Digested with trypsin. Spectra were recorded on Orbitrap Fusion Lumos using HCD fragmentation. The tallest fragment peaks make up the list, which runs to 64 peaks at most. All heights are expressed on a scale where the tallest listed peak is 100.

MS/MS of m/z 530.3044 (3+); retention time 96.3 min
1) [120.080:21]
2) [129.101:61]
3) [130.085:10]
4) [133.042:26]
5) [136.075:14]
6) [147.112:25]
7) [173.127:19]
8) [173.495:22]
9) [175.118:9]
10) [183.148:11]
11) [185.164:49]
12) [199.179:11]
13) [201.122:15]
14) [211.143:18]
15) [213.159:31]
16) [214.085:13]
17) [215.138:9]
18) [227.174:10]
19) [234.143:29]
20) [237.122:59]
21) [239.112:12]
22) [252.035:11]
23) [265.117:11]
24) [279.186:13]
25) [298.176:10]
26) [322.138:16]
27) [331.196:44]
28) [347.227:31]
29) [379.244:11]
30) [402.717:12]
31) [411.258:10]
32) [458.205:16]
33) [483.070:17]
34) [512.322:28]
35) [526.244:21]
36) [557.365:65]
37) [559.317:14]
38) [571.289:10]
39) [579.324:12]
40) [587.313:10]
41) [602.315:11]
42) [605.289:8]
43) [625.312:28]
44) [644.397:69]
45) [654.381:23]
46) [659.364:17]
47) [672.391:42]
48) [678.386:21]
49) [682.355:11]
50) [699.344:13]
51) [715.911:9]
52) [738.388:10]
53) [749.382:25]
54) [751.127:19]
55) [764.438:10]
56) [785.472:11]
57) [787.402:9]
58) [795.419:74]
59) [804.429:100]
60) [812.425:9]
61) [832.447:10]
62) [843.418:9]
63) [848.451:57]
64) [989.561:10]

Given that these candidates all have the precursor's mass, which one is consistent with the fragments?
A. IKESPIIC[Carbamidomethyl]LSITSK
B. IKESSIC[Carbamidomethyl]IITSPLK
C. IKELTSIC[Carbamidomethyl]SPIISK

Answer: C

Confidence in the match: 99%
Labelled peaks:
* 129.101 = y1-H2O+
* 130.085 = y1-NH3+
* 133.042 = imm. C(cam)
* 147.112 = y1+
* 234.143 = y2+
* 279.186 = y5++
* 298.176 = internal SPI
* 347.227 = y3+
* 402.717 = y7++
* 411.258 = internal SPII
* 458.205 = internal IC[Carbamidomethyl]SP
* 557.365 = y5+
* 644.397 = y6+
* 654.381 = b6-H2O+
* 672.391 = b6+
* 678.386 = b12++
* 785.472 = b7+
* 787.402 = y7-NH3+
* 804.429 = y7+